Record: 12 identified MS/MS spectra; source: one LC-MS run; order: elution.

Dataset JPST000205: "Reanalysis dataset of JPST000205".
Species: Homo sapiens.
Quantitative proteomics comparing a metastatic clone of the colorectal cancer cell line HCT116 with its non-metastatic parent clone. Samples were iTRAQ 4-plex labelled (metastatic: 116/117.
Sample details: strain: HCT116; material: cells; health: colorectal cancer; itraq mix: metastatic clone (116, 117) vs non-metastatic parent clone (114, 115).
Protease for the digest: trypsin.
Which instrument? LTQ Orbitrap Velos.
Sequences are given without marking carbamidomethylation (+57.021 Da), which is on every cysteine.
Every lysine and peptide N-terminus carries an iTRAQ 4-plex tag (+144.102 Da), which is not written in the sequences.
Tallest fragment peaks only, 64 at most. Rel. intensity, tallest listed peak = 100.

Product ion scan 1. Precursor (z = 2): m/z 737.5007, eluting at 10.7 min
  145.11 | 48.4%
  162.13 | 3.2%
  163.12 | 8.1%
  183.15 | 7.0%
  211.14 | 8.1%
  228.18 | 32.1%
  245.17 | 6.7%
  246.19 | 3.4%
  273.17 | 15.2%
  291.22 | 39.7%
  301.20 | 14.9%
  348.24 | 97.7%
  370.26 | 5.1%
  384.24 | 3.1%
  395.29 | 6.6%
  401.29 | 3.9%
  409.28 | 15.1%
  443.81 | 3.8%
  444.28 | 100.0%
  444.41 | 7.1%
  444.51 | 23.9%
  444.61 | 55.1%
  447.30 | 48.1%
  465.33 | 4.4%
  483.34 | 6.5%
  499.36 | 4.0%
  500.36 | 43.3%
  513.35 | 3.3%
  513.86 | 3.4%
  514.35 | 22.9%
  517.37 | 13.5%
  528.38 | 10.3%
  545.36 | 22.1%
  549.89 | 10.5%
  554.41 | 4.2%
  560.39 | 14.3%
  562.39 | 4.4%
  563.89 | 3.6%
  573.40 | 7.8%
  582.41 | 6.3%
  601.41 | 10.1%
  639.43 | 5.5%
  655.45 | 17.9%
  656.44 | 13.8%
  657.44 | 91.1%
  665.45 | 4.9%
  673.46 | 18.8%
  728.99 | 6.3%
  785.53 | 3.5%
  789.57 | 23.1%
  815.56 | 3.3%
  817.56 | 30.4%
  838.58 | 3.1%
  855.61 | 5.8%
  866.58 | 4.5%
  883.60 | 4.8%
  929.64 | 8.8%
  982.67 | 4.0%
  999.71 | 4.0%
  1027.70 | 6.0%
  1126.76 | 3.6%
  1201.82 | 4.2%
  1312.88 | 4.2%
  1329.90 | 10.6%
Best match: QKKPLVGK
How sure: 99%
Fragment annotation:
  145.11 cleaved tag
  183.15 internal PL-CO
  211.14 internal PL
  245.17 a1
  273.17 b1
  291.22 y1
  348.24 y2
  370.26 internal KP
  447.30 y3
  483.34 internal KPL
  514.35 b5²⁺
  517.37 a2
  545.36 b2
  560.39 y4
  563.89 b6²⁺
  582.41 internal KPLV
  657.44 y5
  728.99 precursor-NH3²⁺
  789.57 a3
  817.56 b3
  929.64 y6
  1027.70 b5
  1126.76 b6

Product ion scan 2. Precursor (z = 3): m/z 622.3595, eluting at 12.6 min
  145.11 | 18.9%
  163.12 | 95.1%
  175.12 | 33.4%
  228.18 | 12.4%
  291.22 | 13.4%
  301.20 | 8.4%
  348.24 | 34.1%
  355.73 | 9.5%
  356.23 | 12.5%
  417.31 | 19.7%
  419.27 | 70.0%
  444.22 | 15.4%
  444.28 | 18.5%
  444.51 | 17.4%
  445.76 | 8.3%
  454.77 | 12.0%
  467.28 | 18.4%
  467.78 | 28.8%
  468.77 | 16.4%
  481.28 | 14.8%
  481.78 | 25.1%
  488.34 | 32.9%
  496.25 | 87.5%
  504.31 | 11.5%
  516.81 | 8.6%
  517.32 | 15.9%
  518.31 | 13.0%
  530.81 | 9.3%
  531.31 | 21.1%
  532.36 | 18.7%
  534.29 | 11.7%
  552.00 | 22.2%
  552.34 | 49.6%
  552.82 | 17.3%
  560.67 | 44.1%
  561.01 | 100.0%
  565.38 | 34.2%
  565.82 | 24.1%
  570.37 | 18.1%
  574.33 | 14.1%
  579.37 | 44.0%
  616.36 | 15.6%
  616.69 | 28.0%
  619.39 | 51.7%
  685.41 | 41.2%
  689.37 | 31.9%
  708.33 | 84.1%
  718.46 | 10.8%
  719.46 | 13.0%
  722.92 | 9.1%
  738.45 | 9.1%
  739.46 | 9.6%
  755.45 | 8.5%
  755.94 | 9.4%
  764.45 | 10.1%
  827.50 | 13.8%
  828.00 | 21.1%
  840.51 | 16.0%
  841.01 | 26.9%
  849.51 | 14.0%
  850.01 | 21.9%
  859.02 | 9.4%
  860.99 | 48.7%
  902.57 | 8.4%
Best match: AKPVNSKPDSAYR
How sure: 98%
Fragment annotation:
  145.11 cleaved tag
  175.12 y1
  488.34 b2
  496.25 y4
  534.29 y8²⁺
  570.37 b7-H2O²⁺
  579.37 b7²⁺
  616.36 precursor-H2O³⁺
  616.69 precursor-NH3³⁺
  685.41 b9²⁺
  689.37 y11²⁺
  708.33 y6
  755.45 b11-H2O²⁺
  755.94 b11-H2O²⁺ iso1
  764.45 b11²⁺

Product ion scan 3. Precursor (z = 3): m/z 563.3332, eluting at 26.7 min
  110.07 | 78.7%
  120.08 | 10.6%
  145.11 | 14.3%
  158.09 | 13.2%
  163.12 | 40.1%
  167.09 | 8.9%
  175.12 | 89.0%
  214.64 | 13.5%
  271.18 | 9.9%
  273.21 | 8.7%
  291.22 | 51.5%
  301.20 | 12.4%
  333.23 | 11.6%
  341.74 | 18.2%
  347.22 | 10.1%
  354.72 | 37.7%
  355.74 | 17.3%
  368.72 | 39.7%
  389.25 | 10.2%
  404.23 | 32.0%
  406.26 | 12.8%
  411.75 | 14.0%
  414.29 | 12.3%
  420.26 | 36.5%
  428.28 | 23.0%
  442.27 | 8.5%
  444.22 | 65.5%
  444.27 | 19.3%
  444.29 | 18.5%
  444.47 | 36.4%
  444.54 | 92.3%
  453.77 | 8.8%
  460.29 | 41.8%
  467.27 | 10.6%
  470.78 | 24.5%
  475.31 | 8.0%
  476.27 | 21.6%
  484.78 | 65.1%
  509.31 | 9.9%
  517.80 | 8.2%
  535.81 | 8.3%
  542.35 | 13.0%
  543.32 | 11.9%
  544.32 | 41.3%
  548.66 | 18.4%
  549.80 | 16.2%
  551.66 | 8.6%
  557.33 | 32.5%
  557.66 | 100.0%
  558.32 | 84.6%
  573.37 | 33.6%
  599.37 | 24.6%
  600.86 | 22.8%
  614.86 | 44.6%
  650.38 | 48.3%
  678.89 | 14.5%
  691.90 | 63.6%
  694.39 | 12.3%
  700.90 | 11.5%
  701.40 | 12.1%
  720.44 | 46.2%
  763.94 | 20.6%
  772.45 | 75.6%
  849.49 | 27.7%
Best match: RKHEEFIATIR
How sure: 99%
Fragment annotation:
  110.07 immonium H
  120.08 immonium F
  158.09 y1-NH3
  175.12 y1
  271.18 y2-NH3
  347.22 b3-NH3²⁺
  355.74 b3²⁺
  389.25 y3
  411.75 b4-NH3²⁺
  420.26 b4²⁺
  460.29 y4
  476.27 b5-NH3²⁺
  484.78 b5²⁺
  549.80 b6-NH3²⁺
  557.33 precursor-H2O³⁺
  557.66 precursor-NH3³⁺
  558.32 b6²⁺
  573.37 y5
  614.86 b7²⁺
  650.38 b8²⁺
  691.90 b9-H2O²⁺
  694.39 y10²⁺
  700.90 b9²⁺
  701.40 b9²⁺ iso1
  720.44 y6
  849.49 y7

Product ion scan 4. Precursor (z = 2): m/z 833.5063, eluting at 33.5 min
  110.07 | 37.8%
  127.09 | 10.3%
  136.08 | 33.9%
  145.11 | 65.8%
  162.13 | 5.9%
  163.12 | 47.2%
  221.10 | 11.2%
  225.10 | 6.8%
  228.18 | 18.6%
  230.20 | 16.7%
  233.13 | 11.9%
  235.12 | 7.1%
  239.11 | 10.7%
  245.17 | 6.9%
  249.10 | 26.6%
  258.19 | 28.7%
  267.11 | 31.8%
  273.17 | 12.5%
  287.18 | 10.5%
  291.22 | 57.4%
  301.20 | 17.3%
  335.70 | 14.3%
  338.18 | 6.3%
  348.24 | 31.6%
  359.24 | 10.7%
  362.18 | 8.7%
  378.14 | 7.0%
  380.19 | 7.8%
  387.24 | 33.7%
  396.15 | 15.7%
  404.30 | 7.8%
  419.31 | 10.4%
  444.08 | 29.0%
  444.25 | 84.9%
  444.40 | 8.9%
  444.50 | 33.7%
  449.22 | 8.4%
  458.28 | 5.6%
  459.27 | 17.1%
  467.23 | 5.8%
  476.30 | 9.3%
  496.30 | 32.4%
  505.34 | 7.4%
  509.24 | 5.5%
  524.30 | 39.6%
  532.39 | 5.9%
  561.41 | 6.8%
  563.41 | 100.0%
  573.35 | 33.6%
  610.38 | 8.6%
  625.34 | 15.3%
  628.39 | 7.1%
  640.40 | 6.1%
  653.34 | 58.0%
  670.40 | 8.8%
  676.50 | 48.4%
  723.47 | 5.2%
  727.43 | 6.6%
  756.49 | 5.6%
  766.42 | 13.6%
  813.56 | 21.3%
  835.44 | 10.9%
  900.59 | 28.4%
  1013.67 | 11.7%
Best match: LEHEISHLKK
How sure: 99%
Fragment annotation:
  110.07 immonium H
  145.11 cleaved tag
  225.10 internal SH
  230.20 a1
  239.11 internal EH-CO
  249.10 internal EH-H2O
  258.19 b1
  267.11 internal EH
  291.22 y1
  338.18 internal ISH
  359.24 a2
  362.18 internal HEI-H2O
  378.14 internal EHE-H2O
  380.19 internal HEI
  387.24 b2
  396.15 internal EHE
  467.23 internal HEIS
  496.30 a3
  509.24 internal EHEI
  524.30 b3
  563.41 y2
  610.38 internal SHLK
  625.34 a4
  640.40 y8²⁺
  653.34 b4
  676.50 y3
  766.42 b5
  813.56 y4
  835.44 b6-H2O
  900.59 y5
  1013.67 y6

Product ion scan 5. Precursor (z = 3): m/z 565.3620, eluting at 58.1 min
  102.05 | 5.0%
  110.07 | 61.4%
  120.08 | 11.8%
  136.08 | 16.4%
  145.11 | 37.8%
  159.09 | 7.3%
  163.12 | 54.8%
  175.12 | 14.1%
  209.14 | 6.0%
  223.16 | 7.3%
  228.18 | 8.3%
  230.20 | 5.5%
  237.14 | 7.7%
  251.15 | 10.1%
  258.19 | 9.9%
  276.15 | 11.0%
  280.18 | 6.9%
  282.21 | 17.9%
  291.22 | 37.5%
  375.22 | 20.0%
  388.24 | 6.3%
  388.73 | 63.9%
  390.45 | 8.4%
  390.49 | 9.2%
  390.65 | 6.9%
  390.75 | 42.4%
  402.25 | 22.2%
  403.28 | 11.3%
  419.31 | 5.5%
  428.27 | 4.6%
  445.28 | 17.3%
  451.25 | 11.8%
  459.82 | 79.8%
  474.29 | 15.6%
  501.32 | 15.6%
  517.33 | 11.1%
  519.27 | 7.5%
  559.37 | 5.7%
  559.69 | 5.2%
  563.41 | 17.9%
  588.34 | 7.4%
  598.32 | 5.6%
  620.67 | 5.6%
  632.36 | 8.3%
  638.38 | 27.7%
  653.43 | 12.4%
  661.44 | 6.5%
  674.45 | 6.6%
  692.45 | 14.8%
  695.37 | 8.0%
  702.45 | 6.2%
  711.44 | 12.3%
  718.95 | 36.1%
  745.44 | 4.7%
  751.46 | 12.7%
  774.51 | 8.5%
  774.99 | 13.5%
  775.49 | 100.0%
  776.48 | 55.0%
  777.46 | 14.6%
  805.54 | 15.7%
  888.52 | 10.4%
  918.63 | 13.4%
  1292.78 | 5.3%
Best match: IMKDILEKK
How sure: 99%
Fragment annotation:
  102.05 immonium E
  145.11 cleaved tag
  230.20 a1
  258.19 b1
  282.21 y2²⁺
  291.22 y1
  388.73 b4²⁺
  403.28 y4²⁺
  445.28 b5²⁺
  459.82 y5²⁺
  501.32 internal KDI
  517.33 y6²⁺
  519.27 internal MKD
  559.37 precursor-H2O³⁺
  559.69 precursor-NH3³⁺
  563.41 y2
  632.36 internal MKDI
  653.43 y7²⁺
  661.44 b3
  674.45 y3-H2O
  692.45 y3
  702.45 b8²⁺
  718.95 y8²⁺
  805.54 y4
  918.63 y5

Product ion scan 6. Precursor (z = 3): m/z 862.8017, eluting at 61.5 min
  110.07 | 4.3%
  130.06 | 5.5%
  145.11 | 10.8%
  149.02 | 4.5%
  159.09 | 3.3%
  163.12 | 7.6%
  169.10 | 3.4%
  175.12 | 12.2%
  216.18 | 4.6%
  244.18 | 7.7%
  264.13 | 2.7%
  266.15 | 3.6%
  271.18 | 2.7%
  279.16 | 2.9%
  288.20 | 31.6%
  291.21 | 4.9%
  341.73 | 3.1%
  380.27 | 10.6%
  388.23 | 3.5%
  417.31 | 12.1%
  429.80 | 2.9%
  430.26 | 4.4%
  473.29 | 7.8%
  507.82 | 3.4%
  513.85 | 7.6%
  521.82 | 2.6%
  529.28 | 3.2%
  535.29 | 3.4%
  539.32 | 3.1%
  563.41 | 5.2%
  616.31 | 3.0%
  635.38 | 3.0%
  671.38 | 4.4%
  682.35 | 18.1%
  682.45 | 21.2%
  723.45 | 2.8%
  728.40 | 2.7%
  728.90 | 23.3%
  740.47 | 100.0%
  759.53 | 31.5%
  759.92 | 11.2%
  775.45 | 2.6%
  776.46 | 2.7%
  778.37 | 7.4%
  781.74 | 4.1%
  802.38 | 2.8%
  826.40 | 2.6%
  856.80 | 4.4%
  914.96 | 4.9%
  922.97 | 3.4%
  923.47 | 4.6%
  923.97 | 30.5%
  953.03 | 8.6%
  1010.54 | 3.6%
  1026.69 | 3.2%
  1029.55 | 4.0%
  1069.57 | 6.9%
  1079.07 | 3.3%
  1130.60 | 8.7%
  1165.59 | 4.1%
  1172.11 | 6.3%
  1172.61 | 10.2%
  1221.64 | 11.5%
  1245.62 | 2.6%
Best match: VWHDKDKDTSSDPLLELR
How sure: 99%
Fragment annotation:
  110.07 immonium H
  145.11 cleaved tag
  159.09 immonium W
  175.12 y1
  216.18 a1
  244.18 b1
  271.18 y2-NH3
  288.20 y2
  388.23 internal DK
  430.26 b2
  535.29 b6²⁺
  539.32 a3
  671.38 b7²⁺
  723.45 y6-NH3
  728.90 b8²⁺
  740.47 y6
  775.45 internal DKDK
  781.74 y17³⁺
  856.80 precursor-H2O³⁺
  914.96 b12-H2O²⁺
  923.97 b12²⁺
  953.03 y14²⁺
  1010.54 y15²⁺
  1029.55 y9
  1069.57 b6
  1079.07 y16²⁺
  1130.60 y10
  1172.11 y17²⁺
  1172.61 y17²⁺ iso1
  1245.62 y11

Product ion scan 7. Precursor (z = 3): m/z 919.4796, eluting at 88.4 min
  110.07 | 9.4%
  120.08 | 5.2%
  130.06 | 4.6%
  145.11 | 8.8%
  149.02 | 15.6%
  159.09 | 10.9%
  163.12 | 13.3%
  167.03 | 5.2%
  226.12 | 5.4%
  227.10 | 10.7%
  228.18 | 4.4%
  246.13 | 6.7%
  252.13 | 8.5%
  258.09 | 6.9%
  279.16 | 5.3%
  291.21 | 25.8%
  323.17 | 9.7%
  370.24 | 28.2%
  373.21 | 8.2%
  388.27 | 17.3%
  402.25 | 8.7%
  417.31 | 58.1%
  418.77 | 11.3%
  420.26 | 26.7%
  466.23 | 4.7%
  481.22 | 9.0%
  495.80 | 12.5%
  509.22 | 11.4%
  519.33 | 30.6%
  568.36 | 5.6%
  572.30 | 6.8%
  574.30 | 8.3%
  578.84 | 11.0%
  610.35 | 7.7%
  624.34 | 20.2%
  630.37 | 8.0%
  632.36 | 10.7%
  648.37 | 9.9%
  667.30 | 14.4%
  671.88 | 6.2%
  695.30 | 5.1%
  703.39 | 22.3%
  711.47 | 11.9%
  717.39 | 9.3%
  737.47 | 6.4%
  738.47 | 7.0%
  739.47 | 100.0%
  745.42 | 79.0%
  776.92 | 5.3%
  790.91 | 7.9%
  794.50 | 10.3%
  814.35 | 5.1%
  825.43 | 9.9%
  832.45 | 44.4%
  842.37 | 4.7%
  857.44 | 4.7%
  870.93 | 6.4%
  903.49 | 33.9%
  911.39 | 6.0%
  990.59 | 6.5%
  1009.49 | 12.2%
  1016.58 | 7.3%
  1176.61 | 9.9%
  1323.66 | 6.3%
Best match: KPPQPPGPCWFCLASPEVEK
How sure: 99%
Fragment annotation:
  120.08 immonium F
  145.11 cleaved tag
  159.09 immonium W
  226.12 internal PQ
  227.10 internal PE
  252.13 internal PPG
  258.09 internal PC
  291.21 y1
  323.17 internal PPQ
  370.24 b4²⁺
  373.21 y5²⁺
  402.25 y2-H2O
  417.31 b1
  418.77 b5²⁺
  420.26 y2
  495.80 b7²⁺
  509.22 internal PPGPC
  519.33 y3
  574.30 internal PPQPPG
  624.34 b9²⁺
  648.37 y4
  695.30 internal PPGPCW
  711.47 a4
  717.39 b10²⁺
  739.47 b4
  745.42 y5
  790.91 b11²⁺
  832.45 y6
  870.93 b12²⁺
  903.49 y7
  990.59 b7
  1009.49 y16²⁺
  1016.58 y8
  1176.61 y9
  1323.66 y10

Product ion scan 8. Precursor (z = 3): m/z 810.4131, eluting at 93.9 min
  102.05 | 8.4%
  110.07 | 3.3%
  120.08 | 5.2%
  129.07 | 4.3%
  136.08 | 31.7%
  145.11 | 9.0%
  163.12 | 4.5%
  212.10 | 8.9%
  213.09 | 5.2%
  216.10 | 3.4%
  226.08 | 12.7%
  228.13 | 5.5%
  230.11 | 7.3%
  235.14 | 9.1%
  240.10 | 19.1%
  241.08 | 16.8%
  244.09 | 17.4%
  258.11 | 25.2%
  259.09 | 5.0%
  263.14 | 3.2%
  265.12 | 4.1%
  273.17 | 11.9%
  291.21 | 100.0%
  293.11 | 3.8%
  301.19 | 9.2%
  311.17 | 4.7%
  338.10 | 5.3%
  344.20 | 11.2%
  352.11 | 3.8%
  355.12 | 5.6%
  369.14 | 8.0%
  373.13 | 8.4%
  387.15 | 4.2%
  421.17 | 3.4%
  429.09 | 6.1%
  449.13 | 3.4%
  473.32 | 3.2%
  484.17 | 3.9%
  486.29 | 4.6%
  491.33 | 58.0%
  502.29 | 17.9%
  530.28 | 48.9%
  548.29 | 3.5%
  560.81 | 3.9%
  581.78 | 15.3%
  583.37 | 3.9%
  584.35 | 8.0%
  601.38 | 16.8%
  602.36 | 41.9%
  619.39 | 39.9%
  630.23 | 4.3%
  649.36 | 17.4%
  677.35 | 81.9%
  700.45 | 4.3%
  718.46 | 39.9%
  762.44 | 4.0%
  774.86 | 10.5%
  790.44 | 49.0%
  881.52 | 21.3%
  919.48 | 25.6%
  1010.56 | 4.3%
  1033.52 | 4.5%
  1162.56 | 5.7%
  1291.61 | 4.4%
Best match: QAWFIENEEQEYVQTVK
How sure: 99%
Fragment annotation:
  102.05 immonium E
  120.08 immonium F
  136.08 immonium Y
  145.11 cleaved tag
  212.10 internal QT-H2O
  216.10 internal EN-CO
  226.08 internal EN-H2O
  228.13 internal VQ
  230.11 internal QT
  235.14 internal YV-CO
  240.10 internal EQ-H2O
  241.08 internal EE-H2O
  244.09 internal EN
  258.11 internal EQ
  259.09 internal EE
  263.14 internal YV
  265.12 internal EY-CO
  273.17 b1
  291.21 y1
  293.11 internal EY
  301.19 y4-H2O²⁺
  344.20 b2
  355.12 internal ENE-H2O
  369.14 internal EEQ-H2O
  373.13 internal ENE
  387.15 internal EEQ
  421.17 internal QEY
  473.32 y3-H2O
  491.33 y3
  502.29 a3
  530.28 b3
  560.81 y8-H2O²⁺
  601.38 y4-H2O
  602.36 y4-NH3
  619.39 y4
  649.36 a4
  677.35 b4
  700.45 y5-H2O
  718.46 y5
  762.44 a5
  790.44 b5
  881.52 y6
  919.48 b6
  1010.56 y7
  1033.52 b7
  1162.56 b8
  1291.61 b9

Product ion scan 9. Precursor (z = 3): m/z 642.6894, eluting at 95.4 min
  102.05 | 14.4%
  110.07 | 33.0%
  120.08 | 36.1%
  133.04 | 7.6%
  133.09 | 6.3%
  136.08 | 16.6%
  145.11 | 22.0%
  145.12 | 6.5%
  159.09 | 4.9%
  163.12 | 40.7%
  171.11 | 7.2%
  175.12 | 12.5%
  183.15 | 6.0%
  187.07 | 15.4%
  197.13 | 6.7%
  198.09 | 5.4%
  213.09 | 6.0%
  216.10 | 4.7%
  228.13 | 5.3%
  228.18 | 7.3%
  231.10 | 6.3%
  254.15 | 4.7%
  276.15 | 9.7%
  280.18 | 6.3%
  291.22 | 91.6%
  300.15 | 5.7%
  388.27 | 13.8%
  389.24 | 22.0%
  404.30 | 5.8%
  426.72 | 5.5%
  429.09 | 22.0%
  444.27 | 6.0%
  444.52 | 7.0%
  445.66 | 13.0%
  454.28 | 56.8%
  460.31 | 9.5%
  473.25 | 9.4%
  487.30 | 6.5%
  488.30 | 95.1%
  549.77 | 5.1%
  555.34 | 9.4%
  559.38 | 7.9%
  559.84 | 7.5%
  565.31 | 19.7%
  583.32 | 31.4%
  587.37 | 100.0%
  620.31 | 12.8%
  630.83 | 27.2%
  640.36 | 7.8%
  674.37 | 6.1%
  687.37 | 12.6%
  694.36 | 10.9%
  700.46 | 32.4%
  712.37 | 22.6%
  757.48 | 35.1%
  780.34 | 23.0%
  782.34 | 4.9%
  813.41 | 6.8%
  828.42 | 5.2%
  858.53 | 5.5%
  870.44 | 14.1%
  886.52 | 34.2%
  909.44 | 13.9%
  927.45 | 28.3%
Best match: MIVVLGEIGGTEEYK
How sure: 99%
Fragment annotation:
  102.05 immonium E
  136.08 immonium Y
  171.11 internal LG
  187.07 internal GE
  198.09 internal GGT-H2O
  213.09 internal TE-H2O
  216.10 internal GGT
  228.13 internal IGG
  231.10 internal TE
  276.15 b1
  291.22 y1
  300.15 internal LGE
  389.24 b2
  426.72 y6-H2O²⁺
  454.28 y2
  460.31 a3
  488.30 b3
  559.38 a4
  565.31 y3-H2O
  583.32 y3
  587.37 b4
  694.36 y4-H2O
  700.46 b5
  712.37 y4
  757.48 b6
  813.41 y5
  858.53 a7
  870.44 y6
  886.52 b7
  909.44 y7-H2O
  927.45 y7

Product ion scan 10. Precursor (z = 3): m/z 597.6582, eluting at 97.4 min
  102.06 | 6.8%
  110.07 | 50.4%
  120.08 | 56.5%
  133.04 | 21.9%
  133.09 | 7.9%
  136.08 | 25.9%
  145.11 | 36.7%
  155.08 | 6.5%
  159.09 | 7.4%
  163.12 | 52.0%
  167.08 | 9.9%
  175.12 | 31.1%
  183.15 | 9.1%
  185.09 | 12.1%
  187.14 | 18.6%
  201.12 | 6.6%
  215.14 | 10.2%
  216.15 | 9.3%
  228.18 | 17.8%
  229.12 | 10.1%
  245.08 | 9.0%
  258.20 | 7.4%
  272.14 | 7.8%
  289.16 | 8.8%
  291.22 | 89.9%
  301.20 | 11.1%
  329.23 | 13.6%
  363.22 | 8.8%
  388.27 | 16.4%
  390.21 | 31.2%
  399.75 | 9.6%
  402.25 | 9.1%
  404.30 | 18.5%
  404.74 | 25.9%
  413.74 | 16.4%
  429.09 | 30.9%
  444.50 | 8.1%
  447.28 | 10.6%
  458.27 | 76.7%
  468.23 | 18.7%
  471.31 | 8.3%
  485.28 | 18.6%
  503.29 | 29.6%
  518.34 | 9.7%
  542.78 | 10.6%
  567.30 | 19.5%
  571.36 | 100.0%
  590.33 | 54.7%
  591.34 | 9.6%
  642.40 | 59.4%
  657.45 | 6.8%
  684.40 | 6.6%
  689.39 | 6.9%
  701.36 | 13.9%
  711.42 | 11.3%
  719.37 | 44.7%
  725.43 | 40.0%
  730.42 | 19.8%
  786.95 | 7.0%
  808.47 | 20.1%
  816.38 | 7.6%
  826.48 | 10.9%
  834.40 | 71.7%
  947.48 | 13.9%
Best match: AIELATTLDESLTNR
How sure: 99%
Fragment annotation:
  102.06 immonium E
  175.12 y1
  187.14 internal TL-CO
  201.12 internal SL
  215.14 internal TL
  216.15 b1
  229.12 internal LD
  245.08 internal DE
  272.14 y2-NH3
  289.16 y2
  329.23 b2
  390.21 y3
  458.27 b3
  485.28 y4-H2O
  503.29 y4
  571.36 b4
  590.33 y5
  642.40 b5
  701.36 y6-H2O
  719.37 y6
  725.43 b6-H2O
  826.48 b7-H2O
  834.40 y7
  947.48 y8

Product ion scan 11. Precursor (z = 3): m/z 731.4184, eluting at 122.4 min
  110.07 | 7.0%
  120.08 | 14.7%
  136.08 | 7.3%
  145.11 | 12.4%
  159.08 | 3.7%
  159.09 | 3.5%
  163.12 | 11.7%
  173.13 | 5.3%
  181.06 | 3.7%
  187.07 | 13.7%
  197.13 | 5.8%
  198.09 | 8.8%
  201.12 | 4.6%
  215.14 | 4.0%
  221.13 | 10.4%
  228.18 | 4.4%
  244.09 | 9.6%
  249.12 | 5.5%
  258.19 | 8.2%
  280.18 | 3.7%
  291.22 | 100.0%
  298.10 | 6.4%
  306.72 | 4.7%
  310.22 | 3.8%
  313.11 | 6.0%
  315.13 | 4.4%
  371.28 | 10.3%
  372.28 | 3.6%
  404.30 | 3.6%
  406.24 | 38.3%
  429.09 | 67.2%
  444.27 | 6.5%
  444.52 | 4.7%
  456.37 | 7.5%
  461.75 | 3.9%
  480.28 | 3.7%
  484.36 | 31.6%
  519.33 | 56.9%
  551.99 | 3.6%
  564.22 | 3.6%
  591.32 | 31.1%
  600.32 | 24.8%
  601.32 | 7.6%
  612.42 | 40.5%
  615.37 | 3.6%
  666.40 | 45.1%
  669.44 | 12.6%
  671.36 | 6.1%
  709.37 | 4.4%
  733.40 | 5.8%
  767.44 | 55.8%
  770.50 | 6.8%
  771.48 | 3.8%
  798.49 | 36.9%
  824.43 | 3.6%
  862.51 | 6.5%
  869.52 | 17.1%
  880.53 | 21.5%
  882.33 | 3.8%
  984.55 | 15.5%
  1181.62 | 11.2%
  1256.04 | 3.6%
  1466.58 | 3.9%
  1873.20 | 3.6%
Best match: LLLQGEADQSLLTFIDK
How sure: 99%
Fragment annotation:
  120.08 immonium F
  159.08 internal GE-CO
  173.13 internal SL-CO
  187.07 internal GE
  197.13 internal LT-H2O
  201.12 internal SL
  215.14 internal LT
  221.13 internal TF-CO
  244.09 internal DQ
  249.12 internal TF
  258.19 b1
  291.22 y1
  315.13 internal QGE
  371.28 b2
  406.24 y2
  456.37 a3
  484.36 b3
  519.33 y3
  612.42 b4
  666.40 y4
  669.44 b5
  767.44 y5
  798.49 b6
  862.51 y6-H2O
  869.52 b7
  880.53 y6
  984.55 b8
  1181.62 b10-H2O

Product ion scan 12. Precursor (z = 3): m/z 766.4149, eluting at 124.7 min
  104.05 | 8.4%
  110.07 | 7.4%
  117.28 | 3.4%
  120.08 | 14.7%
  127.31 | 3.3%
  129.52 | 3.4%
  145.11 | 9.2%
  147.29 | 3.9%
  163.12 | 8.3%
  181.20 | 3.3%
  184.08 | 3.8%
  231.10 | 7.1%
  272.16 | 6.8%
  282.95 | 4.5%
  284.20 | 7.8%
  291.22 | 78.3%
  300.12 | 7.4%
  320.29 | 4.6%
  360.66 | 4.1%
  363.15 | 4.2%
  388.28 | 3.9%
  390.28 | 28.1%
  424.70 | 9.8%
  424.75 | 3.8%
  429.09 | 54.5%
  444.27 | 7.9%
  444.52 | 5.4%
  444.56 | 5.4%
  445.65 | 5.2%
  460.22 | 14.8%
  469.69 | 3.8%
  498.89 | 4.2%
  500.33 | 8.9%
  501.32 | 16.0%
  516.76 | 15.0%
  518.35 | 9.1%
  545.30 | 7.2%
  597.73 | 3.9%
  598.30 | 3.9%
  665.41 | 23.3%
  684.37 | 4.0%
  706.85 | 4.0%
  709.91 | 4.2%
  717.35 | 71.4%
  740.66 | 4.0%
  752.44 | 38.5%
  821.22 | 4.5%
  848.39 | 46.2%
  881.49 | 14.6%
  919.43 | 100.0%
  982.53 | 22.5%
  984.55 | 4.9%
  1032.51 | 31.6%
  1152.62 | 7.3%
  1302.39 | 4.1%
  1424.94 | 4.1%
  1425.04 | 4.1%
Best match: EGTIGDMAILGITESFQVK
How sure: 99%
Fragment annotation:
  104.05 immonium M
  120.08 immonium F
  231.10 internal TE
  272.16 internal GTI
  284.20 internal ILG
  291.22 y1
  390.28 y2
  500.33 y3-H2O
  501.32 y3-NH3
  518.35 y3
  545.30 b4
  665.41 y4
  717.35 b6
  752.44 y5
  848.39 b7
  881.49 y6
  919.43 b8
  982.53 y7
  1032.51 b9